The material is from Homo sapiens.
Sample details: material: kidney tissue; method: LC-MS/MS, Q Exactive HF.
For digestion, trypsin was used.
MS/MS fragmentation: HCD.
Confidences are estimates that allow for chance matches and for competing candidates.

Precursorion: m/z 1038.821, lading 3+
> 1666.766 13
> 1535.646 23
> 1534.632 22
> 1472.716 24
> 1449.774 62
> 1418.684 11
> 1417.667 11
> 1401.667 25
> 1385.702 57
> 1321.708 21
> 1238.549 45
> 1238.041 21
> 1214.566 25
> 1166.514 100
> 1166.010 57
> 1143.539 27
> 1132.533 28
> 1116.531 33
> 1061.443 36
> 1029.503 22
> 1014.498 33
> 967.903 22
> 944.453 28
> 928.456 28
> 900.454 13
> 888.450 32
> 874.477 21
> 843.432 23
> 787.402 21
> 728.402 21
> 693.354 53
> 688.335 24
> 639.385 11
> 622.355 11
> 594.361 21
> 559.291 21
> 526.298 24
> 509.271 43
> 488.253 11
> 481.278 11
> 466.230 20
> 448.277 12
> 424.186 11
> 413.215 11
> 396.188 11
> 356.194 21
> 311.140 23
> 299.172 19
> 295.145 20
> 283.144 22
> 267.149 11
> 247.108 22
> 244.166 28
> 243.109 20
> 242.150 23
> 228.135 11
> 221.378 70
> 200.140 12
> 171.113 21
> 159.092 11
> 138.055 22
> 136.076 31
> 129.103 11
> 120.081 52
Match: IGIQNLGSPLWGDDIC(+57.02)C(+57.02)AENGGNSHSLTK selected as M+1
Est. probability: 0.90
Modified residues: carbamidomethylation on C16 and carbamidomethylation on C17; Formula: C130H205N39O46S2; Calculated monoisotopic mass: 3112.4342 Da; Backbone bonds with an ion: 12 of 28; Protein match: Elongator complex protein 4 (ELP4, Q96EB1); Position in protein: 255-283; Observed mass: 3113.441 Da (M+1 peak); Order taken from the database: I1-G2, I3-N5, G7-S8, P9-W11, G12-I15, G22-H25, S26-K29
Matched peaks: 129.10 is y1-H2O, 159.09 is Imm-W, 171.11 is b2, 299.17 is internal GIQ, 356.19 is internal IQN, 413.22 is y8-H2O 2+, 448.28 is y4, 509.27 is b5-NH3, 526.30 is b5, 622.36 is b6-NH3, 639.39 is b6, 843.43 is y8, 900.45 is y9, 967.90 is y18 2+, 1014.50 is y10, 1143.54 is y11, 1166.01 is y21 2+, 1166.51 is y21 2+ iso1, 1214.57 is y12, 1238.04 is y23 2+, 1238.55 is y23 2+ iso1, 1534.63 is y14, 1535.65 is y14 iso1